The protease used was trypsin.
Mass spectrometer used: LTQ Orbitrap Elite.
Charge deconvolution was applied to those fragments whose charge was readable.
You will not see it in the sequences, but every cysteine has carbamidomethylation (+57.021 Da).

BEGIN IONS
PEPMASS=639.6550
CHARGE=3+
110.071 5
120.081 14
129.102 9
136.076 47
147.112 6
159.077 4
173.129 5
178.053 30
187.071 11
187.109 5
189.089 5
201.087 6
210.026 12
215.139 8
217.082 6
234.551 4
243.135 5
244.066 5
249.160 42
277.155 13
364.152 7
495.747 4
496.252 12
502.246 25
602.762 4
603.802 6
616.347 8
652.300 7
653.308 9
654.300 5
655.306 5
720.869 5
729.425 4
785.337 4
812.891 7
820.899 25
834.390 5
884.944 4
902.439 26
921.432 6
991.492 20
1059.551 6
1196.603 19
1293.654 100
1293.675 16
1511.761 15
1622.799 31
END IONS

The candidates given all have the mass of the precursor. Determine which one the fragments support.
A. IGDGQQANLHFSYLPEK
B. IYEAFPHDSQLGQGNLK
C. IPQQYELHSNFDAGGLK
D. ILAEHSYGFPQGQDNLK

It is B, IYEAFPHDSQLGQGNLK. The b and y ion matches total 3 for A, 11 for B, 2 for C and 2 for D.

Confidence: confident, 99%
Fragment ions:
110.071,H immonium
120.081,F immonium
129.102,y(1)-H2O+
136.076,Y immonium
147.112,y(1)+
201.087,int EA
249.160,a(2)+
277.155,b(2)+
364.152,int YEA
616.347,y(6)+
720.869,y(13)++
729.425,y(7)+
820.899,y(15)++
902.439,y(16)++
1059.551,y(10)+
1196.603,y(11)+
1293.654,y(12)+
1511.761,y(14)+
1622.799,y(15)-H2O+